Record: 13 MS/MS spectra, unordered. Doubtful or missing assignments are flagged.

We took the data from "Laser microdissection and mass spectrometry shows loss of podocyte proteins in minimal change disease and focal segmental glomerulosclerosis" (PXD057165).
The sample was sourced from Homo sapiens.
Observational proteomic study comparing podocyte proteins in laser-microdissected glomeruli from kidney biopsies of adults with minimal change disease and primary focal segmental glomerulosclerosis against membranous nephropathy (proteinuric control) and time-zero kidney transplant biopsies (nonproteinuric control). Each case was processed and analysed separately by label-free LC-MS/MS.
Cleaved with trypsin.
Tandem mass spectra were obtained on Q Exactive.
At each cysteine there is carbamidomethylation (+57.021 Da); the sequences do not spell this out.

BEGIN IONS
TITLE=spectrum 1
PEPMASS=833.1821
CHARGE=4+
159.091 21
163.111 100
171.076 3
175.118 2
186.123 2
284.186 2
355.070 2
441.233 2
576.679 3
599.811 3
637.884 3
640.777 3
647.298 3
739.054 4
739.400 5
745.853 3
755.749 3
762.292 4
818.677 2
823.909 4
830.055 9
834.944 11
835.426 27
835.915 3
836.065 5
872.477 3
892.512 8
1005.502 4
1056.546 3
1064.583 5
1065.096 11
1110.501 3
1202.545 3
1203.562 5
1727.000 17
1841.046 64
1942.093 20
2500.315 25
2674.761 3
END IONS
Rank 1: CSATGSPTPTLEWTGGPGGQLPAK[Methyl]AQIHGGILR
Confidence in the match: outside chance, 35%
Close rivals: n/a
Identified fragments: 159.091 -> imm W; 175.118 -> y1; 441.233 -> int(PTLE); 637.884 -> y12²⁺; 892.512 -> y18²⁺; 1064.583 -> y21²⁺; 1202.545 -> b12; 1727.000 -> y17; 1841.046 -> y19; 1942.093 -> y20

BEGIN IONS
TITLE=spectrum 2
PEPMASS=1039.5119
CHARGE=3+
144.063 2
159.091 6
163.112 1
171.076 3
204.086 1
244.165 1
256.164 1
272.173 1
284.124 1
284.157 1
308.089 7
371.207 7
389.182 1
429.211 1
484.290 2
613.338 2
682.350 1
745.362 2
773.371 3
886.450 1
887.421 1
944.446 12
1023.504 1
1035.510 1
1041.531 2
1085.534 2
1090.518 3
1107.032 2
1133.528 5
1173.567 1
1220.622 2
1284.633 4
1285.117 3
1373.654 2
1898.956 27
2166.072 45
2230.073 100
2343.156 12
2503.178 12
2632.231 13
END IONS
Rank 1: AIWIECLPSM[Oxidation]PSPAGSQELSSRGEEIVR via the M+1 peak
Confidence in the match: favoured, 80%
Close rivals: n/a
Identified fragments: 159.091 -> imm W; 371.207 -> b3; 429.211 -> int(WIE); 484.290 -> b4; 613.338 -> b5; 773.371 -> b6; 886.450 -> b7; 1023.504 -> y19²⁺; 1107.032 -> y21-NH3²⁺; 1898.956 -> y18; 2166.072 -> y21-CH4SO; 2230.073 -> y21; 2343.156 -> y22; 2503.178 -> y23; 2632.231 -> y24

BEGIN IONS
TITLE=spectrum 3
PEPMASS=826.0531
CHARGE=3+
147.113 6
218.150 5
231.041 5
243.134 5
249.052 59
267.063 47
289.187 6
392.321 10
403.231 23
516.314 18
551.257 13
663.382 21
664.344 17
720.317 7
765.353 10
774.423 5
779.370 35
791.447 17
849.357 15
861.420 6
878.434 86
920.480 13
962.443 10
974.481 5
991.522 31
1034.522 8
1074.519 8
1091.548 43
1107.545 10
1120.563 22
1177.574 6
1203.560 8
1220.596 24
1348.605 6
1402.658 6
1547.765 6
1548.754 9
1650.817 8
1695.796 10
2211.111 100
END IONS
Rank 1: unidentified

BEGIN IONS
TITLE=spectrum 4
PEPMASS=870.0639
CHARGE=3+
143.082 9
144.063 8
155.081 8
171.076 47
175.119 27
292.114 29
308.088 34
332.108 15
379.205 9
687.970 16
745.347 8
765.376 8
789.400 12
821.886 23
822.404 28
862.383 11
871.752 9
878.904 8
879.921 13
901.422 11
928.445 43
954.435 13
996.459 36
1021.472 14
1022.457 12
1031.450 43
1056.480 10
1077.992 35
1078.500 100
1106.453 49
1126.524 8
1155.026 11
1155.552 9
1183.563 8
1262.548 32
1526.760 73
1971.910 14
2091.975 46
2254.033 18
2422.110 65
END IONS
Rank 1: unidentified

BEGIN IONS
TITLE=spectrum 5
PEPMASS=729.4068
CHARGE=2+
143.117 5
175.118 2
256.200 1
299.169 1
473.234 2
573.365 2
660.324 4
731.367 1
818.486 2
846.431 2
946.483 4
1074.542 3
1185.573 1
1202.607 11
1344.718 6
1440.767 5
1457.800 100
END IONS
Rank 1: LK[Methyl]QQSELQSQVR
Confidence in the match: uncertain, 40%
Close rivals: n/a
Identified fragments: 175.118 -> y1; 256.200 -> b2; 946.483 -> y8; 1074.542 -> y9; 1185.573 -> y10-NH3; 1202.607 -> y10; 1344.718 -> y11; 1457.800 -> precursor

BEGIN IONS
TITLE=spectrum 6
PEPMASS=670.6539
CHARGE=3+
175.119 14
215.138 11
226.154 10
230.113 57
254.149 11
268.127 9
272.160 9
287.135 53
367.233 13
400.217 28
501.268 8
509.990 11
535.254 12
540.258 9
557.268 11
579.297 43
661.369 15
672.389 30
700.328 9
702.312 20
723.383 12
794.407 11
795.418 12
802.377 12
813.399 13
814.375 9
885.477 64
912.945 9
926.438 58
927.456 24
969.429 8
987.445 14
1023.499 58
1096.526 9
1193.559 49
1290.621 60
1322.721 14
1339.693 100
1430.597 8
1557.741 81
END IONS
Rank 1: QGPP[Oxidation]GPP[Oxidation]GPP[Oxidation]GPP[Oxidation]SFP[Oxidation]GPHR
Confidence in the match: outside chance, 35%
Close rivals: n/a
Identified fragments: 175.119 -> y1; 268.127 -> int(GPP[Oxidation]); 579.297 -> y5; 702.312 -> b8-H2O; 813.399 -> y7; 912.945 -> y18²⁺; 926.438 -> y8; 987.445 -> b11; 1023.499 -> y9; 1193.559 -> y11; 1290.621 -> y12; 1557.741 -> y15

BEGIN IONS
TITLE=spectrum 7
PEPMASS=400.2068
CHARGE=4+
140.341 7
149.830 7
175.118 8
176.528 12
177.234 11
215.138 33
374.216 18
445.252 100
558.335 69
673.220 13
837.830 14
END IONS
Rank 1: M[Oxidation]SSKTASTNNIAQAR via the M+2 peak
Confidence in the match: favoured, 80%
Close rivals: n/a
Identified fragments: 175.118 -> y1; 374.216 -> y3; 445.252 -> y4; 558.335 -> y5

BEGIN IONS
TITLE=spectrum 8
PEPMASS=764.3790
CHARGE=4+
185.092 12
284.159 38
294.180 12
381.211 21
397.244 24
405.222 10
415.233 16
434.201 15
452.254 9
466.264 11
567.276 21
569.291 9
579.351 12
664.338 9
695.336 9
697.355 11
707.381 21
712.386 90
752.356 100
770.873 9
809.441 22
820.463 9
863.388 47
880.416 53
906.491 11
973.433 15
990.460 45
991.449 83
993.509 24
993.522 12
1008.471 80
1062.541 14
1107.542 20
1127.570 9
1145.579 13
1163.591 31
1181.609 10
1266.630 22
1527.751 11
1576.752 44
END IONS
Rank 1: SPVISIDPPSSTVQQGQDASFKCLIHDGA
Confidence in the match: probable, 90%
Close rivals: n/a
Calculated monoisotopic mass: 3053.4764 Da
Error: +3.4 ppm
Protein: Basement membrane-specific heparan sulfate proteoglycan core protein (HSPG2, P98160)
Identified fragments: 185.092 -> b2; 284.159 -> b3; 397.244 -> b4; 466.264 -> b5-H2O; 569.291 -> int(PPSSTV); 579.351 -> b6-H2O; 712.386 -> b7; 809.441 -> b8; 906.491 -> b9; 993.522 -> b10; 1062.541 -> b11-H2O; 1163.591 -> b12-H2O; 1181.609 -> b12; 1527.751 -> precursor²⁺

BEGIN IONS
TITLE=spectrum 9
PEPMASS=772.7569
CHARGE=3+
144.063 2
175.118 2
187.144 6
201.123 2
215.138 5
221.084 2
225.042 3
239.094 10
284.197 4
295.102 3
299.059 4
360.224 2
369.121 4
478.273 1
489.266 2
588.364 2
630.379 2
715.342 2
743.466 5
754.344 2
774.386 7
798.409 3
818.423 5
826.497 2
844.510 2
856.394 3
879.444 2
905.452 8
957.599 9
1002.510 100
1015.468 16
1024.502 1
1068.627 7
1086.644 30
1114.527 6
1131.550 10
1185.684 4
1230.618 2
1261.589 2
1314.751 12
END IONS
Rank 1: TLTGK[Dimethyl]TITLEVEPSDTIENVK
Confidence in the match: probable, 85%
Close rivals: n/a
Calculated monoisotopic mass: 2315.2472 Da
Error: +0.7 ppm
Identified fragments: 187.144 -> a2; 215.138 -> b2; 360.224 -> y3; 489.266 -> y4; 630.379 -> b6; 743.466 -> b7; 818.423 -> y7; 826.497 -> b8-H2O; 844.510 -> b8; 905.452 -> y8; 957.599 -> b9; 1002.510 -> y9; 1068.627 -> b10-H2O; 1086.644 -> b10; 1114.527 -> y10-NH3; 1131.550 -> y10; 1230.618 -> y11; 1314.751 -> b12

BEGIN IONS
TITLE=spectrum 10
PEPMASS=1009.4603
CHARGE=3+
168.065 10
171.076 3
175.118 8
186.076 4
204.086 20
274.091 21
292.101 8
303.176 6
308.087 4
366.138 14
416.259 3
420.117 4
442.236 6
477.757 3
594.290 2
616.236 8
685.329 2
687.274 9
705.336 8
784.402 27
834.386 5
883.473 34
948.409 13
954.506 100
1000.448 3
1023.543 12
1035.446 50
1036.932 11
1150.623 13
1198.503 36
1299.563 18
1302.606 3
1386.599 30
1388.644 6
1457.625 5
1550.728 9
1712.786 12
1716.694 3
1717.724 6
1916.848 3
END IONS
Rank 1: K[Dimethyl]SPCPSVVAPVCGSDASTYSNECELQR
Confidence in the match: probable, 85%
Close rivals: n/a
Calculated monoisotopic mass: 3025.3580 Da
Error: +0.4 ppm
Protein: Agrin (AGRN, O00468)
Identified fragments: 175.118 -> y1; 303.176 -> y2; 416.259 -> y3; 420.117 -> int(CGSD); 442.236 -> b8²⁺; 477.757 -> b9²⁺; 616.236 -> int(PVCGSD); 685.329 -> b6; 705.336 -> y5; 784.402 -> b7; 834.386 -> y6; 883.473 -> b8; 948.409 -> y7; 954.506 -> b9; 1035.446 -> y8; 1036.932 -> y18²⁺; 1150.623 -> b11; 1198.503 -> y9; 1299.563 -> y10; 1386.599 -> y11; 1457.625 -> y12; 1716.694 -> y15

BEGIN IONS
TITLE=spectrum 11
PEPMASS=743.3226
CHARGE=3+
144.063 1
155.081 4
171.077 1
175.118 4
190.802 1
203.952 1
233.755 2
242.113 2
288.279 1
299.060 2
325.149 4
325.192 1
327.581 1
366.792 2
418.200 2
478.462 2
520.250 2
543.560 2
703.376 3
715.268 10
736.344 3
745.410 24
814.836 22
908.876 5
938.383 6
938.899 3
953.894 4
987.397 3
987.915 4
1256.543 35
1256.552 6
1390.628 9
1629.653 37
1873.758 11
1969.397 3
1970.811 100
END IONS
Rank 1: GTVPGSTPCDPNSGSCYCK[Dimethyl]R
Confidence in the match: outside chance, 35%
Close rivals: n/a
Identified fragments: 155.081 -> int(PG); 175.118 -> y1; 242.113 -> int(PGS); 814.836 -> y13²⁺; 908.876 -> y15²⁺; 1256.552 -> y10; 1873.758 -> y16; 1970.811 -> y17

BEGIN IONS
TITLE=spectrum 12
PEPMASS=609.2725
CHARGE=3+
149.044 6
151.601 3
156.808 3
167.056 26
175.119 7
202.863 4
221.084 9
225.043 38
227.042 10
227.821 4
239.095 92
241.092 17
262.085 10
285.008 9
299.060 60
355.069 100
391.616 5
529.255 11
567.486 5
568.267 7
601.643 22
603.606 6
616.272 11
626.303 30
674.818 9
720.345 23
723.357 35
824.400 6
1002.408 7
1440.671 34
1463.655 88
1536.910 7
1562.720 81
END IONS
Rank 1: no confident match

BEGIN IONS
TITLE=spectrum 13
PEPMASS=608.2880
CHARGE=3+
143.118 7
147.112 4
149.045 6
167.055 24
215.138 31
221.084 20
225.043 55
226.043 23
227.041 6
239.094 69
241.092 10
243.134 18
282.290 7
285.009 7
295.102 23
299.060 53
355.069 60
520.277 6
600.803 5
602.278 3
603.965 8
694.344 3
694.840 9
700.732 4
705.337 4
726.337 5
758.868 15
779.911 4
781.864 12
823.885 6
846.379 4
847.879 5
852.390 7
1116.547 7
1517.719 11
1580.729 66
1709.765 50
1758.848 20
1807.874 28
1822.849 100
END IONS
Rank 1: LEEAEK[Methyl]AADESERGM[Oxidation]K
Confidence in the match: outside chance, 15%
Close rivals: LEEAE[Methyl]KAADESERGM[Oxidation]K (outside chance, 5%); LEEAEKAAD[Methyl]ESERGM[Oxidation]K (outside chance, 5%)
Identified fragments for the first candidate: 147.112 -> y1; 215.138 -> a2; 243.134 -> b2; 602.278 -> precursor-H2O³⁺; 694.344 -> y13-CH4SO²⁺; 705.337 -> y6-H2O; 726.337 -> y13²⁺; 781.864 -> y14-H2O²⁺; 846.379 -> y15-H2O²⁺; 852.390 -> y7; 1580.729 -> y14; 1709.765 -> y15; 1822.849 -> precursor